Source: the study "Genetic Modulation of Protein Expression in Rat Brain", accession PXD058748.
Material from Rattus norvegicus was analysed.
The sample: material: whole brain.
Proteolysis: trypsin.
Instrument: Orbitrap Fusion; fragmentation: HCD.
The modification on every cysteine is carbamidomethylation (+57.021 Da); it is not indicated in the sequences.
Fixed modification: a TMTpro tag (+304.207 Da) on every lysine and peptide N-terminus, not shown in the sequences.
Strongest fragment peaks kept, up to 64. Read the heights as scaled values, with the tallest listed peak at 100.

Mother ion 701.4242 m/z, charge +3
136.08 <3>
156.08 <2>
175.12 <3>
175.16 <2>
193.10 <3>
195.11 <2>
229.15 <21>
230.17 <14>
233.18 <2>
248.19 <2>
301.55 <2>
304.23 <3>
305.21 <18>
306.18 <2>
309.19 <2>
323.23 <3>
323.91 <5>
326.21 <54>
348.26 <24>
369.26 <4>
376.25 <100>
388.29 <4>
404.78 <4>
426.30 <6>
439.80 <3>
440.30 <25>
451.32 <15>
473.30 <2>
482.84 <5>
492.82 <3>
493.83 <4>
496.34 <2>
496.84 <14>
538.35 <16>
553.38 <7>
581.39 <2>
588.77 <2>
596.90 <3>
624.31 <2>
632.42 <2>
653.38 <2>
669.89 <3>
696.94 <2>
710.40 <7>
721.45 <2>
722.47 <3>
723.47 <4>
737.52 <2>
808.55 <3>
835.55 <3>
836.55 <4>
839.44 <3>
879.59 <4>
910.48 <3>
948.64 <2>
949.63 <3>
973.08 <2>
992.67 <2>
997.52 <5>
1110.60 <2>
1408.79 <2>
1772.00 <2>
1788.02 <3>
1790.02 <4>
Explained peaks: 440.30 = b3++; 305.21 = whole tag; 538.35 = y2; 451.32 = y1; 496.84 = b4++; 710.40 = y4; 553.38 = b5++; 997.52 = y7; 879.59 = b3; 404.78 = b2++; 369.26 = b1++; 839.44 = y5; 596.90 = b6++; 808.55 = b2; 910.48 = y6; 696.94 = b8++; 737.52 = b1; 1110.60 = y8; 992.67 = b4; 632.42 = b7++; 653.38 = y3
Possible peptides:
1) KAAIISAEGDSK: confident, 99%
Chemical formula: C74[13C]21H163N17[15N]6O28
Calculated monoisotopic mass: 2101.2565 Da
Precursor mass error: -2.7 ppm
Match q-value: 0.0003
Neutral mass: 2101.251 Da
Residues whose order the peaks leave open: none